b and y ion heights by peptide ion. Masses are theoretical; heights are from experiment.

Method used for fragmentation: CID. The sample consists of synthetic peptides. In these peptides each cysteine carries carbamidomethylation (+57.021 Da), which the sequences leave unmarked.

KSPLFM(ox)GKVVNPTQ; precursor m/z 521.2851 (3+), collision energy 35
708.389=100 "b(13)++"
609.339=13 "b(11)++"
552.318=6 "b(10)++"
345.177=3 "y(3)"
459.220=2 "y(4)"
502.784=1 "b(9)++"
657.866=1 "b(12)++"

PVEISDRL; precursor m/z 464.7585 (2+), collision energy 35
732.389=100 "y(6)"
603.346=34 "y(5)"
490.262=32 "y(4)"
197.128=30 "b(2)"
326.171=25 "b(3)"
439.255=11 "b(4)"
831.457=10 "y(7)"
399.211=8 "b(7)++"
288.203=6 "y(2)"
403.230=5 "y(3)"
641.314=3 "b(6)"
526.287=2 "b(5)"

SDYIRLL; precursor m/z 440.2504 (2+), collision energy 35
677.434=100 "y(5)"
514.371=56 "y(4)"
401.287=51 "y(3)"
203.066=40 "b(2)"
339.221=33 "y(5)++"
366.130=33 "b(3)"
748.399=14 "b(6)"
479.214=12 "b(4)"
635.315=11 "b(5)"
374.703=10 "b(6)++"
245.186=8 "y(2)"
132.102=3 "y(1)"
396.734=2 "y(6)++"
792.461=2 "y(6)"

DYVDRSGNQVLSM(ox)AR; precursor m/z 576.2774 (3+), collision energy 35
593.308=100 "y(5)"
567.762=76 "b(10)++"
724.867=72 "y(13)++"
480.223=48 "y(4)"
624.304=37 "b(11)++"
675.333=33 "y(12)++"
518.228=31 "b(9)++"
692.376=23 "y(6)"
279.098=12 "b(2)"
741.338=12 "b(13)++"
346.692=8 "y(6)++"
297.157=7 "y(5)++"
378.166=7 "b(3)"
393.191=7 "y(3)"
667.820=7 "b(12)++"
454.199=5 "b(8)++"
493.193=5 "b(4)"
539.769=5 "y(10)++"
736.326=5 "b(6)"
1035.449=5 "b(9)"
649.294=4 "b(5)"
776.857=4 "b(14)++"
907.390=4 "b(8)"
1134.517=4 "b(10)"
246.156=3 "y(2)"
410.721=3 "y(7)++"
496.253=3 "y(9)++"
617.820=3 "y(11)++"
820.435=3 "y(7)"
175.119=2 "y(1)"
793.348=2 "b(7)"
806.399=2 "y(14)++"
197.099=1 "y(3)++"
240.615=1 "y(4)++"
397.177=1 "b(7)++"

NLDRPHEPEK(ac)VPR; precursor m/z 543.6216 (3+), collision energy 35
384.224=100 "y(6)++"
701.365=91 "y(11)++"
767.441=84 "y(6)"
431.712=65 "b(7)++"
862.417=37 "b(7)"
643.852=36 "y(10)++"
733.374=24 "b(6)"
517.275=18 "y(8)++"
367.191=16 "b(6)++"
272.172=15 "y(2)"
757.907=15 "y(12)++"
228.134=11 "b(2)"
499.262=11 "b(4)"
670.388=10 "y(5)"
371.240=9 "y(3)"
565.801=6 "y(9)++"
679.347=6 "b(11)++"
896.484=6 "y(7)"
343.161=5 "b(3)"
629.812=4 "b(10)++"
480.238=3 "b(8)++"
186.124=2 "y(3)++"
448.745=2 "y(7)++"
596.315=2 "b(5)"
175.119=1 "y(1)"
335.698=1 "y(5)++"

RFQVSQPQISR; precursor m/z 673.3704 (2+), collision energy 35
746.394=100 "b(6)"
486.257=57 "b(8)++"
1189.632=52 "y(10)"
600.346=48 "y(5)"
971.506=43 "b(8)"
1171.622=33 "b(10)"
1042.564=29 "y(9)"
618.336=24 "b(5)"
815.437=24 "y(7)"
503.294=19 "y(4)"
914.505=19 "y(8)"
373.701=14 "b(6)++"
375.235=14 "y(3)"
531.304=14 "b(4)"
1084.590=14 "b(9)"
304.177=10 "b(2)"
432.235=10 "b(3)"
586.315=10 "b(10)++"
595.320=10 "y(10)++"
728.405=10 "y(6)"
262.151=5 "y(2)"
408.222=5 "y(7)++"
843.447=5 "b(7)"

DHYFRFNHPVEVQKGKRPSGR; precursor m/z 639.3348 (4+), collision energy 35
768.082=100 "y(19)+++"
479.948=67 "y(13)+++"
719.326=55 "b(5)"
621.357=20 "y(11)++"
1117.496=12 "b(8)"
559.252=10 "b(8)++"
556.836=9 "y(10)++"
557.267=9 "b(13)+++"
670.891=9 "y(12)++"
253.093=8 "b(2)"
612.671=8 "y(16)+++"
1118.580=8 "b(18)++"
416.156=7 "b(3)"
980.437=6 "b(7)"
507.302=5 "y(9)++"
525.634=3 "y(14)+++"
618.973=3 "b(15)+++"
657.312=3 "b(10)++"
664.705=3 "y(17)+++"
721.834=3 "b(11)++"
844.969=3 "y(15)++"
379.225=2 "y(7)++"
490.722=2 "b(7)++"
563.225=2 "b(4)"
572.326=2 "y(5)"
599.966=2 "b(14)+++"
607.778=2 "b(9)++"
757.443=2 "y(7)"
771.368=2 "b(12)++"
787.947=2 "y(14)++"
794.073=2 "b(20)+++"
866.394=2 "b(6)"
443.272=1 "y(8)++"
447.597=1 "y(12)+++"
918.503=1 "y(16)++"

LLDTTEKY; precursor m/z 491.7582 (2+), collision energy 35
756.341=100 "y(6)"
227.175=25 "b(2)"
801.435=15 "b(7)"
641.314=11 "y(5)"
443.250=10 "b(4)"
342.202=8 "b(3)"
182.081=7 "y(1)"
540.266=6 "y(4)"
673.340=6 "b(6)"
869.425=6 "y(7)"
439.219=5 "y(3)"
310.176=3 "y(2)"
401.221=2 "b(7)++"
435.216=2 "y(7)++"
544.298=2 "b(5)"

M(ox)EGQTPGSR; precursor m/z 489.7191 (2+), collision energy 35
416.225=100 "y(4)"
702.353=57 "y(7)"
462.165=49 "b(4)"
563.213=43 "b(5)"
517.273=41 "y(5)"
277.085=26 "b(2)"
645.331=18 "y(6)"
259.140=15 "y(5)++"
660.266=11 "b(6)"
334.107=8 "b(3)"
262.151=7 "y(2)"
319.172=5 "y(3)"
831.396=5 "y(8)"
175.119=3 "y(1)"
717.287=3 "b(7)"
208.616=2 "y(4)++"
804.319=2 "b(8)"

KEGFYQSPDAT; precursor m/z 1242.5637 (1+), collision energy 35
1052.468=100 "b(9)"
1123.505=77 "b(10)"
840.389=69 "b(7)"
753.357=28 "b(6)"
625.298=11 "b(5)"
1114.469=7 "y(10)"
490.214=5 "y(5)"
403.182=4 "y(4)"
781.336=4 "y(7)"
937.441=4 "b(8)"
985.426=4 "y(9)"
618.273=3 "y(6)"
462.235=1 "b(4)"
928.405=1 "y(8)"

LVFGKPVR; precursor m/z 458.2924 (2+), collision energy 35
352.216=100 "y(6)++"
703.425=39 "y(6)"
556.357=19 "y(5)"
371.240=18 "y(3)"
401.750=17 "y(7)++"
213.160=9 "b(2)"
499.335=4 "y(4)"
175.119=2 "y(1)"
278.682=2 "y(5)++"
360.228=2 "b(3)"
741.466=2 "b(7)"
250.171=1 "y(4)++"
417.250=1 "b(4)"
545.345=1 "b(5)"

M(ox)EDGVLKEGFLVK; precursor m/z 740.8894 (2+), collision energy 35
667.372=100 "y(12)++"
933.577=93 "y(8)"
602.850=66 "y(11)++"
1089.667=65 "y(10)"
692.398=62 "y(6)"
820.493=53 "y(7)"
545.337=44 "y(10)++"
1334.666=43 "b(12)"
563.355=42 "y(5)"
1204.694=29 "y(11)"
392.112=26 "b(3)"
1235.598=25 "b(11)"
918.424=23 "b(8)"
548.202=20 "b(5)"
661.286=19 "b(6)"
1122.514=16 "b(10)"
277.085=13 "b(2)"
246.181=12 "y(2)"
1032.645=12 "y(9)"
449.134=11 "b(4)"
1333.736=8 "y(12)"
359.265=7 "y(3)"
789.381=7 "b(7)"
667.837=6 "b(12)++"
506.334=5 "y(4)"
561.760=4 "b(10)++"
975.445=4 "b(9)"
410.750=3 "y(7)++"
618.302=3 "b(11)++"
467.292=2 "y(8)++"
459.715=1 "b(8)++"

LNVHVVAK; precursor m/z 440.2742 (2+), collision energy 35
652.414=100 "y(6)"
553.346=90 "y(5)"
228.134=72 "b(2)"
383.732=63 "y(7)++"
327.203=30 "b(3)"
733.436=27 "b(7)"
416.287=25 "y(4)"
662.398=21 "b(6)"
317.218=20 "y(3)"
766.457=18 "y(7)"
563.330=17 "b(5)"
218.150=14 "y(2)"
464.262=10 "b(4)"
147.113=8 "y(1)"
277.176=4 "y(5)++"
282.169=2 "b(5)++"
331.703=2 "b(6)++"
367.221=2 "b(7)++"